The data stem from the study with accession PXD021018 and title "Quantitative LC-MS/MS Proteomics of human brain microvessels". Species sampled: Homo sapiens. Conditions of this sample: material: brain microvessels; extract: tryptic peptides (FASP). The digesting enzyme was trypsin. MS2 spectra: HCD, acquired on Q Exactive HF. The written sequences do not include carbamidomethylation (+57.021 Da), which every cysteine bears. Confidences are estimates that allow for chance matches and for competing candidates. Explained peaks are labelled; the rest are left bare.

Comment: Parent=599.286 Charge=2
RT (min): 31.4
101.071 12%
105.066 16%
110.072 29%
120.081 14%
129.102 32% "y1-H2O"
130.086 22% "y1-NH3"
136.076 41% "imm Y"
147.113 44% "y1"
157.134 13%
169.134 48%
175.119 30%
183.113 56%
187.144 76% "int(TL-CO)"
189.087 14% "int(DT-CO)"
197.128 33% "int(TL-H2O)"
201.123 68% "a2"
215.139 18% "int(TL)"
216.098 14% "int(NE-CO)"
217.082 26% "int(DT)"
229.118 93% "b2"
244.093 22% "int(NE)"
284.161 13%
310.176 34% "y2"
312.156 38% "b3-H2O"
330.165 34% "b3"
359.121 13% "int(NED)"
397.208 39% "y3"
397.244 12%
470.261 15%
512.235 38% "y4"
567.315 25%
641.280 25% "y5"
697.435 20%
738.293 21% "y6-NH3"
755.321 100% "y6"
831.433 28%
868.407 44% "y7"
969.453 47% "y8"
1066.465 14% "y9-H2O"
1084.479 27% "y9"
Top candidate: LDTLNEDSYK - 0.99
Molecular formula: C51H80N12O21
Monoisotopic mass: 1196.5561 Da
Matched intensity: 75%
Cleavages seen: 9 of 9
Specificity: one end was not made by the enzyme
Order not fixed by the main ion series: none